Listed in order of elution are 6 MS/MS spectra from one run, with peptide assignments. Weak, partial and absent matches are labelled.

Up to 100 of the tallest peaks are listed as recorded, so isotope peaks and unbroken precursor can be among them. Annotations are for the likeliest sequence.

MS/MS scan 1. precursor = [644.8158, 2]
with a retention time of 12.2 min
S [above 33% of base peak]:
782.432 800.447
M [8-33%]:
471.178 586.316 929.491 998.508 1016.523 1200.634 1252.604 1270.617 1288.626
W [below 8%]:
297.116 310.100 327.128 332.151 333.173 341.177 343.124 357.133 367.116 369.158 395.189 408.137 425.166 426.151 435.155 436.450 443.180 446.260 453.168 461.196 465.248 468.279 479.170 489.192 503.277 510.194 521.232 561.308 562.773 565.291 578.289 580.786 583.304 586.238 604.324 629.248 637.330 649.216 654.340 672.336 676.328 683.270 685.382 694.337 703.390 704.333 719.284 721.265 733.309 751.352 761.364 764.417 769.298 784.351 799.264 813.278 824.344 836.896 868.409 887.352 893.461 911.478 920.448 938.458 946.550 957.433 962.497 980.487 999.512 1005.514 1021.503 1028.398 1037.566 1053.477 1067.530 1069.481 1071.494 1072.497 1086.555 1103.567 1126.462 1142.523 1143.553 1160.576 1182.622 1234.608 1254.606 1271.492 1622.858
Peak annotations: none
Putative peptide: no peptide assigned

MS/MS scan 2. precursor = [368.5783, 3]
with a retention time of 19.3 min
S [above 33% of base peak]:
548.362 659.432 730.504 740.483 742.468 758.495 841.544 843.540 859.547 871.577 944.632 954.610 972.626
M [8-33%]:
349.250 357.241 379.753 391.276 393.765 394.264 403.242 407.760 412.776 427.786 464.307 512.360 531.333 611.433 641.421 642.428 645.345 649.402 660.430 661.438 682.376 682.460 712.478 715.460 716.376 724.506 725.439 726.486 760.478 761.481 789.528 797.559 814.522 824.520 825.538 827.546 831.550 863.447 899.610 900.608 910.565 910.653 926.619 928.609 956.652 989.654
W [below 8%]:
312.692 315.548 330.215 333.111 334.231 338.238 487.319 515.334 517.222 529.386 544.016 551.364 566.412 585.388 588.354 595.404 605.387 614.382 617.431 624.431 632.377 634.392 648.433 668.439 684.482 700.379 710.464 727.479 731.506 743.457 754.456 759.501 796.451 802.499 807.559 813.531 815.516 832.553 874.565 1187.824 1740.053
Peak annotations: 956.652 y(8); 403.242 b(3) +FVR; 531.333 b(4) +K; 659.432 b(5) +K; 330.215 b(5)²⁺; 758.495 b(6) +V; 379.753 b(6)²⁺; 871.577 b(7) +I; 972.626 b(8) +T; 641.421 b(5)-H2O; 740.483 b(6)-H2O; 427.786 b(7)-NH3²⁺; 954.610 b(8)-H2O; 730.504 a(6); 944.632 a(8); 512.360 internal VRKK; 660.430 b(5) isotope; 731.506 a(6) isotope; 759.501 b(6) isotope
Putative peptide: FVRKKVITI
Confidence: 0.95
Next best: none
Modifications: none; Protein: Myeloid cell nuclear differentiation antigen (MNDA, P41218); Residues the ladder does not order: V2-R3

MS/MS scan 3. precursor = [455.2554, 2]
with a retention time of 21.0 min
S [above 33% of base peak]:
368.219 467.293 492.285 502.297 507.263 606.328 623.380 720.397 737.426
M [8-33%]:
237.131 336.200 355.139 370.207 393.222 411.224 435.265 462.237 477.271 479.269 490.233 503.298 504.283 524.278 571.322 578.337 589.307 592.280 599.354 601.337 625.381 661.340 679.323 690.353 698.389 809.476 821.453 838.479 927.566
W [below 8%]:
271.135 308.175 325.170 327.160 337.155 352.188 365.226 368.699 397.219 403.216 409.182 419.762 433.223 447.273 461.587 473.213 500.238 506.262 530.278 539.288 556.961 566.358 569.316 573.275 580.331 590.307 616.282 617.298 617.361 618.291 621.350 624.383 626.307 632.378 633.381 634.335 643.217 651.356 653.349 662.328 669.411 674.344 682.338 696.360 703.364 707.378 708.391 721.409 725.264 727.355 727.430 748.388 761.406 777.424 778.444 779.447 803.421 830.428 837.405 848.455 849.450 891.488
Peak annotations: 368.219 y(3) +HVI; 467.293 y(4) +V; 566.358 y(5) +V; 623.380 y(6) +G; 737.426 y(7) +N; 838.479 y(8) +T; 720.397 y(7)-NH3; 821.453 y(8)-NH3; 411.224 y(8)-NH3²⁺; 524.278 b(6)-H2O; 661.340 b(7)-H2O; 662.328 b(7)-NH3; 761.406 b(8)-NH3; 271.135 internal NGV; 336.200 internal VVH; 370.207 internal NGVV; 393.222 internal GVVH; 435.265 internal VVHV; 624.383 y(6) isotope; 721.409 y(7)-NH3 isotope
Putative peptide: ATNGVVHVI
Confidence: 0.98
Next best: none
Modifications: none; Residues the ladder does not order: H7-I9

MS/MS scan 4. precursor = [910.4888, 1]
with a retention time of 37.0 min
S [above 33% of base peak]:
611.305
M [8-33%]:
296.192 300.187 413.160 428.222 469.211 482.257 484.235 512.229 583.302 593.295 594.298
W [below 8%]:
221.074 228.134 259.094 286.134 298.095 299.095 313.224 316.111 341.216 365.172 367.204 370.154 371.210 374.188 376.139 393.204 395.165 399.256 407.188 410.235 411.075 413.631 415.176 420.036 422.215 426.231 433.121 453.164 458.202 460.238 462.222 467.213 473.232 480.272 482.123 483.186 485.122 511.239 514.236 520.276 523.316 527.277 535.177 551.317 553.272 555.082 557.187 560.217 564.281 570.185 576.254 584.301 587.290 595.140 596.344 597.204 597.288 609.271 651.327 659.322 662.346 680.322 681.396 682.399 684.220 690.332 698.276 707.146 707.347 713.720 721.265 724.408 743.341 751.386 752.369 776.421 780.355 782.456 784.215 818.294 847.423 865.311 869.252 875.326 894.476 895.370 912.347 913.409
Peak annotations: 300.187 y(3) +PAL; 399.256 y(4) +V; 724.408 y(7) +EPV; 316.111 b(3) +GEE; 413.160 b(4) +P; 512.229 b(5) +V; 611.305 b(6) +V; 593.295 b(6)-H2O; 690.332 b(7)-H2O; 484.235 a(5); 583.302 a(6); 296.192 internal PVV; 584.301 a(6) isotope; 594.298 b(6)-H2O isotope
Putative peptide: GEEPVVPAL
Confidence: 0.90
Next best: none
Modifications: none; Protein: Activated CDC42 kinase 1 (TNK2, Q07912); Residues the ladder does not order: G1-E2, P7-L9

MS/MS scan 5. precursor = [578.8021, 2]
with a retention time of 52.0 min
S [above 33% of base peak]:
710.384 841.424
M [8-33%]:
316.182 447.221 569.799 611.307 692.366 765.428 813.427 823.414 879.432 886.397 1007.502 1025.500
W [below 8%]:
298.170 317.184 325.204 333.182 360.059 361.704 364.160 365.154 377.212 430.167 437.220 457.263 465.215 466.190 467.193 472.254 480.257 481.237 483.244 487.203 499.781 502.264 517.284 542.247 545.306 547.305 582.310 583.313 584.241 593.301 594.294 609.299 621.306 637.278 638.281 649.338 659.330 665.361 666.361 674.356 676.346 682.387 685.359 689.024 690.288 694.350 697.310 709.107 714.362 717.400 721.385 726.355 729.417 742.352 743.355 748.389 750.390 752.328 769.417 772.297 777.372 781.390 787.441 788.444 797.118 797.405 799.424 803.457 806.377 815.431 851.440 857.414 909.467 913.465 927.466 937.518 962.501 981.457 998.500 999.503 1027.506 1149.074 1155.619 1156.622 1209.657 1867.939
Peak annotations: 316.182 y(3) +PSL; 447.221 y(4) +M; 927.466 y(8); 377.212 b(3) +KTF; 611.307 b(5) +SF; 710.384 b(6) +V; 841.424 b(7) +M; 1025.500 b(9) +PS; 298.170 y(3)-H2O; 909.467 y(8)-H2O; 593.301 b(5)-H2O; 594.294 b(5)-NH3; 692.366 b(6)-H2O; 823.414 b(7)-H2O; 1007.502 b(9)-H2O; 583.313 a(5); 682.387 a(6); 813.427 a(7); 569.799 precursor-H2O²⁺; 465.215 internal SFVM; 481.237 internal FSFV; 317.184 y(3) isotope
Putative peptide: KTFSFVMPSL
Confidence: 0.95
Next best: none
Modifications: none; Protein: Glucose-6-phosphate exchanger SLC37A4 (SLC37A4, O43826); Residues the ladder does not order: K1-T2, S4-F5, P8-S9

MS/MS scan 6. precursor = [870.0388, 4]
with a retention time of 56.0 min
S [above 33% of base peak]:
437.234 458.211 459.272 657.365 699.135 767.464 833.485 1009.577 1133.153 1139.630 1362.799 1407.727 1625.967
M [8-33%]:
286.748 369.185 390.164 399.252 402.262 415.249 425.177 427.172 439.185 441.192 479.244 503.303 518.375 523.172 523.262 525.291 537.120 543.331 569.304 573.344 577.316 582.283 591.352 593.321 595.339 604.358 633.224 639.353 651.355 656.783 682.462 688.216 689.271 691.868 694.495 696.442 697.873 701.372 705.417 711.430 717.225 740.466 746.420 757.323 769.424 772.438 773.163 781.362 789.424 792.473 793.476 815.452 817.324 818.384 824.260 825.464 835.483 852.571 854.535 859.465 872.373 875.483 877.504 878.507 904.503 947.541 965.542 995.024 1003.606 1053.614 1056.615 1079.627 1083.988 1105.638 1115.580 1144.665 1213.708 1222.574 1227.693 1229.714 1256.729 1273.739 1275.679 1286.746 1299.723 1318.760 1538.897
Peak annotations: none
Putative peptide: unassigned

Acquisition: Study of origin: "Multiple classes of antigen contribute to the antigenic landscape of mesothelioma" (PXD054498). Organism of origin: Homo sapiens. Undigested sample; no protease applied. Spectra from Bruker Daltonics timsTOF series.